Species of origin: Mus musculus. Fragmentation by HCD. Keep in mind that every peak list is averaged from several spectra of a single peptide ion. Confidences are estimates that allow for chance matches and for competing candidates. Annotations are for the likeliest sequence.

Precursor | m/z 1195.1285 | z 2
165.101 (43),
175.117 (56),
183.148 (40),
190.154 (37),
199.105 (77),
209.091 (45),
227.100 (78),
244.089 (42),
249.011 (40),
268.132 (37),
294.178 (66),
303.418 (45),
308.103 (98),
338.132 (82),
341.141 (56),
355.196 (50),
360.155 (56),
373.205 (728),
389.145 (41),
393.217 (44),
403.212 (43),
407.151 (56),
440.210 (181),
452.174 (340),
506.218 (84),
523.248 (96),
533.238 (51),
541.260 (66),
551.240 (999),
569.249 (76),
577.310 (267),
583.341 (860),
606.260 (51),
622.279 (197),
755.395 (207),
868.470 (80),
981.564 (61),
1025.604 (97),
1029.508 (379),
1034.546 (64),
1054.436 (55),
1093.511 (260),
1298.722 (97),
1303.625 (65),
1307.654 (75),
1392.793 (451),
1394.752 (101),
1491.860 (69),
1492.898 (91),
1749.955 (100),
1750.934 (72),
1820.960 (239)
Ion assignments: y3 +PEK 373.205; y5 +PL 583.341; y7 +GD 755.395; y8 +L 868.470; y9 +L 981.564; y13 1392.793; y14 +V 1491.860; y16 +EE 1749.955; y17 +A 1820.960; b2 +EP 227.100; b5 +ENV 569.249; b10 1054.436; y3-H2O 355.196; b2-H2O 209.091; b3-H2O 338.132; b4-H2O 452.174; b5-H2O 551.240; b6-H2O 622.279; a2 199.105; a5 541.260; internal EN 244.089; internal PEN 341.141; internal PENV 440.210; y16 isotope 1750.934
Leading candidate: EPENVAEEVGLLQLLGDPLPEK (secure, 99%)
Modified residues: none
Calculated monoisotopic mass: 2388.2424 Da
Cleavages seen: 11 of 21
Residues whose order the peaks leave open: E1-P2, E3-V5, L11-Q13, G16-D17, P18-L19, P20-K22